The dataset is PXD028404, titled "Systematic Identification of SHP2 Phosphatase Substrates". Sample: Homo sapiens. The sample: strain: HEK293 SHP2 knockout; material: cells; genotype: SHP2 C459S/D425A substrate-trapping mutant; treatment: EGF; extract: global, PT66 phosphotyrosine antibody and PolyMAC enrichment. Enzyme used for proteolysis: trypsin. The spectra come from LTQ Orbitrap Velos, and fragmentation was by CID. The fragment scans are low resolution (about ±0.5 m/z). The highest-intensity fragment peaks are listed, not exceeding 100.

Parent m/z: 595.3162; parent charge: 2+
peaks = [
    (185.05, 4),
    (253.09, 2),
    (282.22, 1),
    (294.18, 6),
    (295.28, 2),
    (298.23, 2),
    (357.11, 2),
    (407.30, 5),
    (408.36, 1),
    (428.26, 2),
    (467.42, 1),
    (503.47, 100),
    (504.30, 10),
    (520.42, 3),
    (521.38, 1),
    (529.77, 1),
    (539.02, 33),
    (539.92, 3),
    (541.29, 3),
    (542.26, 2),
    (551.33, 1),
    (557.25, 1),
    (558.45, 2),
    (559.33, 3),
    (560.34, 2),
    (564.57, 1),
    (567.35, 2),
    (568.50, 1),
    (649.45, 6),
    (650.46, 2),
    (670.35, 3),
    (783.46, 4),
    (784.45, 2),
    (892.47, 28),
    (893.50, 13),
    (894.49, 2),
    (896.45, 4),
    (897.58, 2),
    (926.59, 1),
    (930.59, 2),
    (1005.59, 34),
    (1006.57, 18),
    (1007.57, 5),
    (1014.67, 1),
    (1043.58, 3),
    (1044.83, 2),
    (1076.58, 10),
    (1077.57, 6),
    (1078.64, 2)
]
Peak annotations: [(185.05, "b2"), (294.18, "y2"), (298.23, "b3"), (407.30, "y3"), (408.36, "y3 13C"), (503.47, "y7++"), (520.42, "y4"), (539.02, "y8++"), (541.29, "b4"), (649.45, "y5"), (650.46, "y5 13C"), (670.35, "b5"), (783.46, "b6"), (784.45, "b6 13C"), (892.47, "y6"), (893.50, "y6 13C"), (896.45, "b7"), (897.58, "b7 13C"), (1005.59, "y7"), (1006.57, "y7 13C"), (1043.58, "b8"), (1076.58, "y8"), (1077.57, "y8 13C")]
Top hit: IAIY[+79.9663]ELLFK
Reliability: 0.99
Monoisotopic mass: 1188.6196 Da
Precursor error: -1.4 ppm
Intensity explained: 84%
Protein: Small ribosomal subunit protein eS10 (RPS10, P46783)
Protein positions: 9-17
Precursor neutral mass: 1188.618 Da